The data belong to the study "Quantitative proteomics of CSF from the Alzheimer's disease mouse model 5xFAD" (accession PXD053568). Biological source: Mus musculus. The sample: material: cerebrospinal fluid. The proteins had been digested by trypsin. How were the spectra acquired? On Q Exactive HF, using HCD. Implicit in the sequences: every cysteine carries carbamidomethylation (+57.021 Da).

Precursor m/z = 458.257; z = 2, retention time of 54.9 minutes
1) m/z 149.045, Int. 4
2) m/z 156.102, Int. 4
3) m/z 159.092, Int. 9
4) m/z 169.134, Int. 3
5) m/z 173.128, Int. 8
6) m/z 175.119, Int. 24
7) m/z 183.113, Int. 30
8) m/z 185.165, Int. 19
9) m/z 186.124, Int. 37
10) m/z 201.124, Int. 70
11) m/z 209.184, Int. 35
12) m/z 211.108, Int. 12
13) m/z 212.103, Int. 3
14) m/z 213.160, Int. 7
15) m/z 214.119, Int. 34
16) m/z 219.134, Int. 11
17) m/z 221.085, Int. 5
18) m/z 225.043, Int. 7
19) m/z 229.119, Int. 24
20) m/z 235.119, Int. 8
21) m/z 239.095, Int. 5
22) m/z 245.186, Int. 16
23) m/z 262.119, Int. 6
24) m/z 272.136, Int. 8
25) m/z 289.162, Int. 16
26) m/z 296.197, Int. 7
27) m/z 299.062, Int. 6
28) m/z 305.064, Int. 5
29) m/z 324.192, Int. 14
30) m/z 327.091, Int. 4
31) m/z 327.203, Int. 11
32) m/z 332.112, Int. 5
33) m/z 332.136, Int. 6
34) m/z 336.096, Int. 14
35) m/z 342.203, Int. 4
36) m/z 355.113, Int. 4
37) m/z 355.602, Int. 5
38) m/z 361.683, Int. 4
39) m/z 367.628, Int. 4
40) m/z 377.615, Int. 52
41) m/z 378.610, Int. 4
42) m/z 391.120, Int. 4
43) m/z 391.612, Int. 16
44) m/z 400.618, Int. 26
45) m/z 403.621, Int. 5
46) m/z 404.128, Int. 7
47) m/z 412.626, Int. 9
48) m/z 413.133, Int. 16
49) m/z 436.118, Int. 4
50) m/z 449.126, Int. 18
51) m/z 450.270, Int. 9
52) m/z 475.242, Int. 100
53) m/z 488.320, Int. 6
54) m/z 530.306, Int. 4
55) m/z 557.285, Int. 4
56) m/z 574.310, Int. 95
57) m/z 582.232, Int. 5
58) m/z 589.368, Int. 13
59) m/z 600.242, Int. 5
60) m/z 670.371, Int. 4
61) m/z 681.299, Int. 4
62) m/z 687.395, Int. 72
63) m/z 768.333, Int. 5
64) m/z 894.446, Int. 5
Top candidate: EVIVWNR [99%]
Mods: none
Theoretical neutral mass: 914.4974 Da
Share of listed intensity explained: 49%
Bonds covered: 5 of 6
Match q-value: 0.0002
Neutral mass: 914.499 Da
Order not shown by the fragments: E1-V2
Assignments: 159.092 -> Imm-W; 175.119 -> y1; 185.165 -> internal VI-28; 201.124 -> a2; 211.108 -> b2-18; 213.160 -> internal VI; 229.119 -> b2; 272.136 -> y2-17; 289.162 -> y2; 324.192 -> b3-18; 342.203 -> b3; 475.242 -> y3; 557.285 -> y4-17; 574.310 -> y4; 670.371 -> y5-17; 687.395 -> y5